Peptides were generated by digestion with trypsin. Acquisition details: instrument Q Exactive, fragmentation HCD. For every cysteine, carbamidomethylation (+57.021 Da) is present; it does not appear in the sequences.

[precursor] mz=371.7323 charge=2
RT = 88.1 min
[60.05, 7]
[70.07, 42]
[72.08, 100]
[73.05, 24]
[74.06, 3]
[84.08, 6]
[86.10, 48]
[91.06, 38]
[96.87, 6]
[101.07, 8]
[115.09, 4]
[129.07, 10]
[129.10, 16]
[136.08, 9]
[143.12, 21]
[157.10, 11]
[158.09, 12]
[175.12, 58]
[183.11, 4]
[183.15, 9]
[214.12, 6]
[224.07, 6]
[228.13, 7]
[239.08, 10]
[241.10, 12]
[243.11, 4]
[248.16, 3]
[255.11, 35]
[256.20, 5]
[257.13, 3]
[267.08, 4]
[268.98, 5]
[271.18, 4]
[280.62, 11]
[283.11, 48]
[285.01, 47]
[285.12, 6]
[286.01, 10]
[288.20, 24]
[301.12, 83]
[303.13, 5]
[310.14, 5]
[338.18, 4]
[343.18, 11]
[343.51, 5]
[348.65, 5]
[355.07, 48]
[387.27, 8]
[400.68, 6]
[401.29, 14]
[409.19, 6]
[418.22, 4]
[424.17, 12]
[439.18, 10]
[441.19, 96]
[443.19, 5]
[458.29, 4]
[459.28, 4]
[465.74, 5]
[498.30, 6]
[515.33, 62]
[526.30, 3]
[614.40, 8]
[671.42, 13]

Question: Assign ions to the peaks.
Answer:
y(1)	175.12
y(2)	288.20
y(4)	515.33
y(5)	614.40
y(6)	671.42
b(2)	129.07
b(3)	228.13
y(1)-NH3	158.09
y(2)-NH3	271.18
y(4)-NH3	498.30
a(2)	101.07
immonium V	72.08
immonium L/I	86.10

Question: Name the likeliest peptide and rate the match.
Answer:
* AGVVQLR [95%]

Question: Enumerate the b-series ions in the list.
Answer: b2 and b3.

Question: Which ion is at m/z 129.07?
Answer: The identity of the m/z 129.07 peak is b(2): the first 2 residues (AG), charge 1+.

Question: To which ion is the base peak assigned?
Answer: The peak at m/z 72.08 is the ion immonium V, which here means the immonium ion of valine.

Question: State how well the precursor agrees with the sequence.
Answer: From the calculated m/z, 371.7321, an error of +0.4 ppm follows.